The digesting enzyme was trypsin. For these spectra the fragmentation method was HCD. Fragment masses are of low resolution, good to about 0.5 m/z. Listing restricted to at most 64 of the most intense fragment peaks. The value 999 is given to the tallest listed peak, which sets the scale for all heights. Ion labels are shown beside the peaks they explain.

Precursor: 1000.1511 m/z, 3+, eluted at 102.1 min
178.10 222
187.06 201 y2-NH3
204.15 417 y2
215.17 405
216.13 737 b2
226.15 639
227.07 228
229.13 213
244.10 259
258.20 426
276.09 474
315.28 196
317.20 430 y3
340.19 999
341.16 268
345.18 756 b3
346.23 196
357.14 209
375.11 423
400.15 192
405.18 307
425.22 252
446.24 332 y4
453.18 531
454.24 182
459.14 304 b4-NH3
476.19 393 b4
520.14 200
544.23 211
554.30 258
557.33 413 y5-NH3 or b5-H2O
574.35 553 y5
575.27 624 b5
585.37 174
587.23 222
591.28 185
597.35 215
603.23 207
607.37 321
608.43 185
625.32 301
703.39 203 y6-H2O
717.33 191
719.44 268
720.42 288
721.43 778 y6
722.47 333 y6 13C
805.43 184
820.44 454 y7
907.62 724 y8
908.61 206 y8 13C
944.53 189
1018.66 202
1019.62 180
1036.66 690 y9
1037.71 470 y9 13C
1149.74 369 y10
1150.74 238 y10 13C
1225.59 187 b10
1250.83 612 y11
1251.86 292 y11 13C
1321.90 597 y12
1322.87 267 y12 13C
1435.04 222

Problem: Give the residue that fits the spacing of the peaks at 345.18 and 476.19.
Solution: A difference of 131.01 is observed; it matches methionine (M), residue mass 131.04.

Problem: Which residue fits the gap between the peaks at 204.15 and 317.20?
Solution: Measured gap 113.05 versus residue mass 113.08: a match to leucine or isoleucine (L/I).

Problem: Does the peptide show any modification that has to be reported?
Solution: No reportable modification.

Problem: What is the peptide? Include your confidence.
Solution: TNEMVEEQYTPQNLATLESVFQELGK [99%]

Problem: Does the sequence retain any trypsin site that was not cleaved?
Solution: No, none.

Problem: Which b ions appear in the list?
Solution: b2, b3, b4, b5 and b10.